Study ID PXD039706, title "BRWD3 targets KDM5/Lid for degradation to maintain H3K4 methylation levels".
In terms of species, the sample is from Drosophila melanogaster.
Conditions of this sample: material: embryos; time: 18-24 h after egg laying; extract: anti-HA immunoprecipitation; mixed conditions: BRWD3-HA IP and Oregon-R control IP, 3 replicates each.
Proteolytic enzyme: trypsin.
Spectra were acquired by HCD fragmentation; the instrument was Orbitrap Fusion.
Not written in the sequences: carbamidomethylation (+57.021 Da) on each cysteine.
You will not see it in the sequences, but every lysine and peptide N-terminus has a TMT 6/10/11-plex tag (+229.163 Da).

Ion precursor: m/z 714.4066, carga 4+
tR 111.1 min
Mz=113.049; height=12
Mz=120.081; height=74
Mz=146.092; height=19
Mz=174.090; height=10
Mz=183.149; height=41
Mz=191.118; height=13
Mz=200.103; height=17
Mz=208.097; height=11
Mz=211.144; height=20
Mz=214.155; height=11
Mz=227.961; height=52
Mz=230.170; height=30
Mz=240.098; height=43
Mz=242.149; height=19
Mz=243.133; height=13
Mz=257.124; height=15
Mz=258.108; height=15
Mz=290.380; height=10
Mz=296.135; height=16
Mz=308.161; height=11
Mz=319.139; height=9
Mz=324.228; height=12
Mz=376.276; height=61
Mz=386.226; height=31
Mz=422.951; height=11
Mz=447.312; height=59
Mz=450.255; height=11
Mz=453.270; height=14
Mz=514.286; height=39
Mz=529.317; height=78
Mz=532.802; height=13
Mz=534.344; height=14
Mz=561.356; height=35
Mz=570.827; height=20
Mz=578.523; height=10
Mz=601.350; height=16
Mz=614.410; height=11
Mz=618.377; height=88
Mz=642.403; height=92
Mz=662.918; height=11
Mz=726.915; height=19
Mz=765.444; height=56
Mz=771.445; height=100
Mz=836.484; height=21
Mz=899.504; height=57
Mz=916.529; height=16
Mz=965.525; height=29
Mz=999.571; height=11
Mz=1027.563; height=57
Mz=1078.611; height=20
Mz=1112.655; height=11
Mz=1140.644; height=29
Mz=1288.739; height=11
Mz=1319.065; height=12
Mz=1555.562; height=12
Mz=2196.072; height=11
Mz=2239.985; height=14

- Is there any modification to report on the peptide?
  No, there is none to report.

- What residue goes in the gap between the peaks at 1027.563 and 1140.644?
  Measured gap 113.081 versus residue mass 113.084: a match to leucine or isoleucine (L/I).

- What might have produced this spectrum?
  IGELEQQLLQANPILEAFGNAK
Probability: 0.99

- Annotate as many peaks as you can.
  - 120.081: imm. F
- 183.149: PI-CO internal
- 200.103: QA internal
- 211.144: PI internal
- 214.155: QL-CO internal
- 230.170: cleaved tag
- 240.098: EQ-H2O internal
- 242.149: QL internal
- 243.133: EL internal
- 257.124: QQ internal
- 258.108: EQ internal
- 319.139: FGN internal
- 324.228: PIL internal
- 376.276: y1
- 447.312: y2
- 453.270: PILE internal
- 529.317: b3
- 561.356: y3
- 601.350: y4-NH3
- 614.410: a4
- 618.377: y4
- 642.403: b4
- 765.444: y5
- 771.445: b5
- 836.484: y6
- 899.504: b6
- 965.525: y7
- 999.571: a7
- 1027.563: b7
- 1078.611: y8
- 1112.655: a8
- 1140.644: b8
- 1288.739: y10

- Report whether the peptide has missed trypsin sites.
  The peptide contains none.

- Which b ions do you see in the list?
  b3, b4, b5, b6, b7 and b8.

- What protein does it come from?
  LP03737p1 (zip-RC, J7JVR0), residues 217 to 238.